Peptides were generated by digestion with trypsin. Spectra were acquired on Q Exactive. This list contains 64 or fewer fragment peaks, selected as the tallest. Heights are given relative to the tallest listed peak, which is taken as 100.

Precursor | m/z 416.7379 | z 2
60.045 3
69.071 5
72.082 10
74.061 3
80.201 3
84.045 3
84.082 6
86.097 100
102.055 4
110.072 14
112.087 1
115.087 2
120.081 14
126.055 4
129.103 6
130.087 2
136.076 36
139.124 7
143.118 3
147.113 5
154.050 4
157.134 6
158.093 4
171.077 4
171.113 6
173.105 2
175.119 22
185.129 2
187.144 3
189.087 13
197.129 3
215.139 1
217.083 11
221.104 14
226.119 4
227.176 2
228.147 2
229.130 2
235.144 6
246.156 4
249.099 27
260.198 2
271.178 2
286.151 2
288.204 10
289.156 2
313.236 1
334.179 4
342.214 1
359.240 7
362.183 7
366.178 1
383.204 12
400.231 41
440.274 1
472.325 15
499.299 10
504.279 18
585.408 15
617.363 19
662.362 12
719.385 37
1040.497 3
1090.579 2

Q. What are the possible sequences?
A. IGYVPQR 99%

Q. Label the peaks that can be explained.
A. 175.119 y1; 400.231 y3; 499.299 y4; 662.362 y5; 719.385 y6; 171.113 b2; 334.179 b3; 158.093 y1-NH3; 286.151 y2-NH3; 383.204 y3-NH3; 143.118 a2; 197.129 internal-VP; 226.119 internal-PQ; 72.082 imm. V; 84.045 imm. Q-NH3; 86.097 imm. L/I; 112.087 imm. R-NH3; 136.076 imm. Y